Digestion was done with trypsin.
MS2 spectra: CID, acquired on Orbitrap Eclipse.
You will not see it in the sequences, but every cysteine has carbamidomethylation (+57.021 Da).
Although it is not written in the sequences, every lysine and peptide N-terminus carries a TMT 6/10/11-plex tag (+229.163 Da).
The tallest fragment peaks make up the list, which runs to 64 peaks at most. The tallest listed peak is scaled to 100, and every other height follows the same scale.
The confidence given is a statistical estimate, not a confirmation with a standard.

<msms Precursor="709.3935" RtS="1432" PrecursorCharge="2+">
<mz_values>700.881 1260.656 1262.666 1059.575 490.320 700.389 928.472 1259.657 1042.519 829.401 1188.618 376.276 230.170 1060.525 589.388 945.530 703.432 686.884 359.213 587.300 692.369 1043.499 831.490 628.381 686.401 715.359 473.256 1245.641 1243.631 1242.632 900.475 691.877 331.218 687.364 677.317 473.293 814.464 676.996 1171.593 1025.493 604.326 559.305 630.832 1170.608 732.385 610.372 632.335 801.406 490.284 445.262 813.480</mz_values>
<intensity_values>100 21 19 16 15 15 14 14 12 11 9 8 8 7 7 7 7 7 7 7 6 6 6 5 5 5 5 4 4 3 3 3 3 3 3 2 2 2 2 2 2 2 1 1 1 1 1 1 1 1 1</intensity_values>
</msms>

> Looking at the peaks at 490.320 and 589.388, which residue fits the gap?
The gap equals 99.068 and corresponds to valine (V), which has a residue mass of 99.068.

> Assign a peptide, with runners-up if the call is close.
ENNQNVNK
Confidence: very strong

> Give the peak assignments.
230.170 is tag ion, 331.218 is a1, 359.213 is b1, 376.276 is y1, 445.262 is a2, 473.256 is b2, 473.293 is y2-NH3, 490.320 is y2, 559.305 is a3, 587.300 is b3, 589.388 is y3, 686.401 is y4-NH3, 687.364 is a4, 700.389 is p-H2O++, 700.881 is p-NH3++, 703.432 is y4, 715.359 is b4, 801.406 is a5, 814.464 is y5-NH3, 829.401 is b5, 831.490 is y5, 900.475 is a6, 928.472 is b6, 945.530 is y6, 1025.493 is b7-NH3, 1042.519 is b7, 1059.575 is y7